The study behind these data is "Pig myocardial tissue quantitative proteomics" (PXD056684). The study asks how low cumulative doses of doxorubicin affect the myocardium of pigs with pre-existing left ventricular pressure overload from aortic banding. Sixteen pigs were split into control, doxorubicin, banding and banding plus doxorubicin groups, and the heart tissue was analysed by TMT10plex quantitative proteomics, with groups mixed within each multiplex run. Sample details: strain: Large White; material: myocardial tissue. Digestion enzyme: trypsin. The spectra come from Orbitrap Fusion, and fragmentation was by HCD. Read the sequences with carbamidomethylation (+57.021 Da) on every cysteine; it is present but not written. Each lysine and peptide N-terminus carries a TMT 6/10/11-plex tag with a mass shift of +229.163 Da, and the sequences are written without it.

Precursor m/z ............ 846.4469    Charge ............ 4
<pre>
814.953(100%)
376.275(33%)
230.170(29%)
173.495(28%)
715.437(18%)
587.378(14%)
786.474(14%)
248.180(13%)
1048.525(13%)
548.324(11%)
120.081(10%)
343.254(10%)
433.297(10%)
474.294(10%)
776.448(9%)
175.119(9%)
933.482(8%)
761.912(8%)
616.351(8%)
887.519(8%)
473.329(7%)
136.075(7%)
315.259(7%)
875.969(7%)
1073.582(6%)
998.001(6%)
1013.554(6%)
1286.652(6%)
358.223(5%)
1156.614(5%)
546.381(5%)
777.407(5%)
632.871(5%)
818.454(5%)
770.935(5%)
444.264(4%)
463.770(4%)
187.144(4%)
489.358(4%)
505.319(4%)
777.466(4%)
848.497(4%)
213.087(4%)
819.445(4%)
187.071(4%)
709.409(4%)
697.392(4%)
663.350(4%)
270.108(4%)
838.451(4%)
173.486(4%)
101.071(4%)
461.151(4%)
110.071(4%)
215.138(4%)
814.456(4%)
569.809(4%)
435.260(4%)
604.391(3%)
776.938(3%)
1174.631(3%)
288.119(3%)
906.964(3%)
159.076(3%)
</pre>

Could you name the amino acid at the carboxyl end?
The residue is lysine (K).

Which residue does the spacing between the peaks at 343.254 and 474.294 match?
The gap is 131.040, which matches methionine (M), residue mass 131.040.

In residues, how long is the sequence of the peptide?
Peptide length = 24 residues.

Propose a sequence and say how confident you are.
IMLQATGETITEDDIEELMKDGDK
Est. probability: 99%

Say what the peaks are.
101.071: immonium Q, 230.170: whole tag, 270.108: internal TGE-18, 288.119: internal TGE, 315.259: a1, 343.254: b1, 376.275: y1, 461.151: internal TEDD, 474.294: b2, 548.324: y3, 587.378: b3, 632.871: y7^2+, 663.350: y4, 697.392: y8^2+, 715.437: b4, 761.912: y9^2+, 786.474: b5, 818.454: y10^2+, 875.969: y11^2+, 887.519: b6, 933.482: y12^2+, 998.001: y13^2+, 1048.525: y14^2+, 1073.582: b8, 1156.614: b9-18, 1174.631: b9

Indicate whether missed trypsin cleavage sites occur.
The sequence shows 1: after K20.